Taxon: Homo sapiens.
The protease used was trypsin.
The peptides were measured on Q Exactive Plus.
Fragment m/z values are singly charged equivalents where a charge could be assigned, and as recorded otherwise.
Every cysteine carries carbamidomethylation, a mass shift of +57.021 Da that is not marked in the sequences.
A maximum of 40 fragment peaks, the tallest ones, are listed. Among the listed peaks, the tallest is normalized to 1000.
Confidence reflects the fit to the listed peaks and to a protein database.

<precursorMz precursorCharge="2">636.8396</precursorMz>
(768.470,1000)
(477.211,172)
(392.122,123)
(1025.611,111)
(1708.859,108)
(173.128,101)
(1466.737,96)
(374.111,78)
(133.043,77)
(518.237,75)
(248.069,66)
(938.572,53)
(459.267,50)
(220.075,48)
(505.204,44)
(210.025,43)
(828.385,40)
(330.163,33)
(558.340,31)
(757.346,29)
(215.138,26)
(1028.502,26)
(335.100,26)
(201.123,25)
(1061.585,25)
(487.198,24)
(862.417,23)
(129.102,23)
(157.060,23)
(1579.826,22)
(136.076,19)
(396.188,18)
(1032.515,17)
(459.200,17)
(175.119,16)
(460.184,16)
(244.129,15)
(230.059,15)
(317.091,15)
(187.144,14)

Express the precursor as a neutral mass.
With 1.00728 as the proton mass, (m/z − 1.00728) × 2 = 1271.665 Da.

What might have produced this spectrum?
CSSGIPLVGNLR
Match confidence: almost certain, 99%

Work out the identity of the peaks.
133.043 = a1; 175.119 = y1; 220.075 = a2; 230.059 = b2-H2O; 248.069 = b2; 317.091 = b3-H2O; 335.100 = b3; 374.111 = b4-H2O; 392.122 = b4; 459.267 = y4; 477.211 = a5; 487.198 = b5-H2O; 505.204 = b5; 558.340 = y5; 768.470 = y7; 938.572 = y9; 1025.611 = y10

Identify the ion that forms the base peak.
The ion at m/z 768.470 is y7, corresponding to the last 7 residues (PLVGNLR), charge 1+.

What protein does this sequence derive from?
Probable E3 ubiquitin-protein ligase HERC1 (HERC1, Q15751), residues 1941 to 1952.

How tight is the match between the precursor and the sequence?
The error is -0.8 ppm, given a calculated m/z of 636.8401.

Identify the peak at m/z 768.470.
For m/z 768.470, the assignment is y7: the last 7 residues (PLVGNLR), charge 1+.